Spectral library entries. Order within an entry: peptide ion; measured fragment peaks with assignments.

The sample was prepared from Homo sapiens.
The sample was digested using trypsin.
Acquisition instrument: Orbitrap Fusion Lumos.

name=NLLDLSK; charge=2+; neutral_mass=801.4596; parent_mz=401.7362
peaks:
87.055 9 <a1>
87.100 5
88.039 12 <Imm-D>
104.053 4
110.071 7
115.087 2
120.080 6
126.055 2
127.086 2
129.102 26 <y1-H2O>
130.050 2
130.086 13 <y1-NH3>
136.076 4
138.091 3
141.102 12
144.065 11
145.097 4
147.113 23 <y1>
155.081 3
155.118 20
157.133 2
158.092 4
159.091 4
166.087 3
169.134 2
171.076 2
171.112 2
173.092 5
173.128 6 <int. LS-CO>
175.071 5
175.119 27
178.191 4
183.113 27 <int. LS-H2O>
187.087 3
187.144 5
189.087 14
198.124 3
199.071 14
199.106 2
199.180 24 <int. LL-CO>
200.139 100 <a2>
201.123 16 <int. LS>
203.067 2
211.108 3 <b2-NH3>
216.134 14 <y2-H2O>
217.081 11
227.175 8 <int. LL>
228.134 14 <b2>
229.118 11 <int. LD>
234.145 57 <y2>
237.160 8
248.160 2
260.196 4
265.155 3
270.108 8
271.178 5
272.174 2
279.170 11 <y5-H2O++>
282.180 3
288.119 2
288.203 6
296.198 3
298.143 2
307.165 11
316.150 3 <int. DLS>
329.220 2 <y3-H2O>
334.174 3
341.217 5 <b3>
342.203 10 <int. LLD>
347.229 33 <y3>
349.707 9
354.700 2
357.215 2
358.210 3
374.239 4
375.236 4
384.262 3
384.711 25
387.162 2
411.222 3
416.249 2
422.193 7
429.236 5 <int. LDLS>
444.244 6 <y4-H2O>
447.262 2
462.255 55 <y4>
487.322 7
507.277 2
514.371 16
532.349 2
535.277 5
557.327 7 <y5-H2O>
575.343 95 <y5>
585.325 2
585.408 23
600.409 4
604.294 2
670.424 4
688.431 19
698.406 6
Est. probability: 99%

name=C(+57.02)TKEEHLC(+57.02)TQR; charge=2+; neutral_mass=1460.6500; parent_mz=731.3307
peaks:
125.182 20
129.102 50
156.512 25
171.076 28
175.118 48 <y1>
175.883 21
177.038 22
193.918 25
234.090 31 <a2>
374.809 26
404.227 32 <y3>
405.768 29
498.797 29
564.249 40 <y4>
600.792 33 <y9++>
677.343 41 <y5>
698.822 50
699.334 32
722.324 40 <parent-H2O++>
722.821 75 <parent-NH3++>
814.386 59 <y6>
815.401 29
898.413 32 <b7>
943.440 74 <y7>
944.430 32
1072.488 100 <y8>
1073.472 34
Est. probability: 99%